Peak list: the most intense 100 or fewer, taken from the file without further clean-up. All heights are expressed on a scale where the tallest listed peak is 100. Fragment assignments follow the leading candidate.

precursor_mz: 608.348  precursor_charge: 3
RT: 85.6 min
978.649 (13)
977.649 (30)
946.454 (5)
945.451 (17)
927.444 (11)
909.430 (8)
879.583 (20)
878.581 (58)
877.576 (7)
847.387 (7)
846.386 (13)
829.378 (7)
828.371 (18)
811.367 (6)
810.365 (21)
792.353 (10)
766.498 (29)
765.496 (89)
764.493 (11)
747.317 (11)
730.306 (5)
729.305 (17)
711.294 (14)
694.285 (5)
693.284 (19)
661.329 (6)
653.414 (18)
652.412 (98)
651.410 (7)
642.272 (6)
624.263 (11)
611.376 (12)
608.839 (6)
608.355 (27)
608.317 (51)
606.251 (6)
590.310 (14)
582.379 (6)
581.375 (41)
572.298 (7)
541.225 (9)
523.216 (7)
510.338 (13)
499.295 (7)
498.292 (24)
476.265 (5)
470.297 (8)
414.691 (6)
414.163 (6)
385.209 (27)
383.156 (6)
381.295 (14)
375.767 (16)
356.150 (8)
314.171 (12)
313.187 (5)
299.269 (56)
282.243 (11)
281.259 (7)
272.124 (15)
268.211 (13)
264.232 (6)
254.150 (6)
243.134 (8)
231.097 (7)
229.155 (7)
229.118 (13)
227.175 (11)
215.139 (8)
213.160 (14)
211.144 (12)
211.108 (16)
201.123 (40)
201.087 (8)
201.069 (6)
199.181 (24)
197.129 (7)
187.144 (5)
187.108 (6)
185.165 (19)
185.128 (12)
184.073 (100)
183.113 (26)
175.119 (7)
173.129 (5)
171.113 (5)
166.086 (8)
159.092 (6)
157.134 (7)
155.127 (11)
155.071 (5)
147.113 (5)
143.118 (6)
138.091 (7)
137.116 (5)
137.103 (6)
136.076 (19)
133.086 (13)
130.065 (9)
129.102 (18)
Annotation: 137.116: y1-H2O+ | 155.127: y1+ | 201.123: a2+ | 211.108: b2-H2O+ | 229.118: b2+ | 268.211: y2+ | 272.124: int VGD | 314.171: int AEL | 381.295: y3+ | 383.156: b4-H2O+ | 385.209: int IAAE | 510.338: y4+ | 541.225: b6-H2O+ | 581.375: y5+ | 582.379: y5+ iso1 | 642.272: b7-H2O+ | 652.412: y6+ | 653.414: y6+ iso1 | 729.305: b8-H2O+ | 730.306: b8-H2O+ iso1 | 747.317: b8+ | 765.496: y7+ | 766.498: y7+ iso1 | 828.371: b9-H2O+ | 829.378: b9-H2O+ iso1 | 846.386: b9+ | 847.387: b9+ iso1 | 878.581: y8+ | 879.583: y8+ iso1 | 927.444: b10-H2O+ | 945.451: b10+ | 946.454: b10+ iso1 | 977.649: y9+ | 978.649: y9+ iso1
Call: EVGDGTTSVVIIAAELLK(+8)
Match probability: 99%
Modified residues: a heavy SILAC label on K18
Chemical formula: C74[13C]6H139N17[15N]2O28
Explained intensity: 46%
Backbone bonds with an ion: 11 of 17

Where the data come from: Proteins were digested with trypsin. Fragmentation was carried out by HCD, with Q Exactive HF as the instrument.